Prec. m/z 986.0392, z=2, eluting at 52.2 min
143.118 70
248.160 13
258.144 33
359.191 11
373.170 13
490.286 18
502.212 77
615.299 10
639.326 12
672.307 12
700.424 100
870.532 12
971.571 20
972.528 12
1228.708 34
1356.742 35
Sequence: (cam)-LSDELGAGSLTGLPIIETK
Reliability: 0.75
Observed mass: 1970.064 Da
Fragment assignments: 700.424 is y6; 502.212 is b4; 143.118 is a1; 1228.708 is y12; 258.144 is b2; 971.571 is y9; 490.286 is y4; 248.160 is y2; 373.170 is b3; 870.532 is y8; 359.191 is y3-18; 615.299 is b5

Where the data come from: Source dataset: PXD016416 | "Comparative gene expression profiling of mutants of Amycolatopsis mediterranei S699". Origin (species): Amycolatopsis mediterranei S699. The sample: material: cells. Proteins were subjected to digestion with trypsin. Instrument of acquisition: Q Exactive.